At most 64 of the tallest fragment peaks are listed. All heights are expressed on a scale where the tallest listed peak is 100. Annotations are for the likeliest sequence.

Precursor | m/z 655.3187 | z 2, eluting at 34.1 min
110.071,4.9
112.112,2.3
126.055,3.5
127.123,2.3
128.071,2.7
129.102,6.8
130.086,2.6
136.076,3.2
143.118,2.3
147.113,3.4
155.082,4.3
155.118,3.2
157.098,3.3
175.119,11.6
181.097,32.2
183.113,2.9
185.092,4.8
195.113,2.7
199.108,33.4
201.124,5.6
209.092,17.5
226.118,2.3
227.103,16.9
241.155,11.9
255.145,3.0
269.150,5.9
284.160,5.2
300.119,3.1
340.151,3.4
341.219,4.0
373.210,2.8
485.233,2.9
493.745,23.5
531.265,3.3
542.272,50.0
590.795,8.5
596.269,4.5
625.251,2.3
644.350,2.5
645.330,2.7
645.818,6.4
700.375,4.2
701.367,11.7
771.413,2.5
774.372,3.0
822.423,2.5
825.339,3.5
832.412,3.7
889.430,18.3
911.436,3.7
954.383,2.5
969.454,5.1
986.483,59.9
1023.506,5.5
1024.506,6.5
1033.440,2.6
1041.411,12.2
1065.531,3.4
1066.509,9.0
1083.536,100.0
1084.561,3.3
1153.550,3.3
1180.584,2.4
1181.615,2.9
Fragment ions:
- y1, 175.119
- y4, 531.265
- y5, 644.350
- y6, 701.367
- y7, 832.412
- y8, 889.430
- y9, 986.483
- y9^2, 493.745
- y10, 1083.536
- y10^2, 542.272
- y11, 1180.584
- y11^2, 590.795
- b2, 227.103
- y9-17, 969.454
- y9-17^2, 485.233
- y10-17, 1066.509
- b2-18, 209.092
- a2, 199.108
- PG internal, 155.082
- PP internal, 195.113
Possible sequences:
1) (+42.01)-SPPPGMGLNQNR | very high
PTMs: acetylation on the N-terminus | Molecular formula: C54H88N18O18S | Calculated monoisotopic mass: 1308.6245 Da | Precursor error: -1.2 ppm | Matched intensity: 65% | Backbone bonds with an ion: 9 of 11 | From protein: Splicing factor, proline- and glutamine-rich (SFPQ, P23246) | Protein positions: 33-44 | Taxon: Homo sapiens

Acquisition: The sample analysed here came from Homo sapiens. Sample conditions: clinical group: histologically normal; time: adult; material: testis; extract: SDS-PAGE gel protein fractionation; method: gel fractionation, LTQ Orbitrap Elite; fraction: 08. The digestion used trypsin. Fragmentation: HCD.